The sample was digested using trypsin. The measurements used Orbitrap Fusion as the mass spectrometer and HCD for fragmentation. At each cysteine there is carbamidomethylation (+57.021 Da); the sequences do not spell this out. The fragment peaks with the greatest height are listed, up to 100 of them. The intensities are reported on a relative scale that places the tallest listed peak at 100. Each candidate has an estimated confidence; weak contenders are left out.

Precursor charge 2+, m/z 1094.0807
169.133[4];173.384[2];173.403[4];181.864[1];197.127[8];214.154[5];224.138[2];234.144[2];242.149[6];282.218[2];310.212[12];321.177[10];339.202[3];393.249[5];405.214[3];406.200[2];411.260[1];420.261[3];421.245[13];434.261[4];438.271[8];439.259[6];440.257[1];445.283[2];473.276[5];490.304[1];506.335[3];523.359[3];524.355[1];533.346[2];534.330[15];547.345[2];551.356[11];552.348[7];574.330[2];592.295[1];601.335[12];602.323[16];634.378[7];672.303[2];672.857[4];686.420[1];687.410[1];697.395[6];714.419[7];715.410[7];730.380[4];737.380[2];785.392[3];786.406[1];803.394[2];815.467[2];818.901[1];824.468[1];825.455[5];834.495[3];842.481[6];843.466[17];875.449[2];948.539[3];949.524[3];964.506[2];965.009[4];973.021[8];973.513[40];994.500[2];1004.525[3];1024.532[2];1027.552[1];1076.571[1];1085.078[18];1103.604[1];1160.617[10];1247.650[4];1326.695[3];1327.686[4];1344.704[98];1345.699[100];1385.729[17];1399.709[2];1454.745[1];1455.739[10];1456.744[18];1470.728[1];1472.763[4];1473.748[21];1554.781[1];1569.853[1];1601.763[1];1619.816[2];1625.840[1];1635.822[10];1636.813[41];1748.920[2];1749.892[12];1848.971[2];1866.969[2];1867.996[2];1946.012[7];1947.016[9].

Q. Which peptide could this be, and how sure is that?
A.
1) QLPVIYQ(+0.98)PSPDNSISLISSK: 98%

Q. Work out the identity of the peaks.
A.
- 1345.70: y13 isotope
- 1344.70: y13
- 1636.81: y15
- 973.51: y18 2+
- 1473.75: y14
- 1085.08: p-H2O 2+
- 843.47: b7
- 602.32: PVIYQ(+0.98) internal
- 534.33: b5-NH3
- 421.25: b4-NH3
- 310.21: LPV internal
- 1749.89: y16
- 551.36: b5
- 321.18: y3
- 1455.74: y14-H2O
- 1160.62: y11
- 1947.02: y18 isotope
- 197.13: PV internal
- 438.27: b4
- 634.38: y6
- 714.42: b6
- 1946.01: y18
- 697.40: b6-NH3
- 242.15: b2
- 214.15: a2
- 473.28: PVIY internal
- 825.46: b7-H2O
- 169.13: PV-CO internal
- 1247.65: y12
- 1327.69: y13-NH3
- 434.26: y4
- 965.01: y18-NH3 2+
- 672.86: y13 2+
- 834.50: y8
- 948.54: y9
- 420.26: b4-H2O
- 1326.70: y13-H2O
- 339.20: b3
- 523.36: a5
- 815.47: a7
- 964.51: y18-H2O 2+
- 547.35: y5
- 737.38: y14 2+
- 1848.97: y17
- 875.45: y16 2+
- 533.35: b5-H2O
- 234.14: y2
- 224.14: b2-H2O
- 406.20: IYQ(+0.98) internal
- 1866.97: b17
- 686.42: a6
- 818.90: y15 2+
- 1027.55: b9

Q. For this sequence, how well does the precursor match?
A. The theoretical value, m/z 1094.0808, yields a relative error of -0.1 ppm.

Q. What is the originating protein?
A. Periplasmic oligopeptide-binding protein (oppA, A0A0D8FXN5), residues 586 to 605.

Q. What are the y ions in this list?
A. y2, y3, y4, y5, y6, y8, y9, y11, y12, y13, y14, y15, y16, y17 and y18.

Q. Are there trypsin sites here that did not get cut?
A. Zero.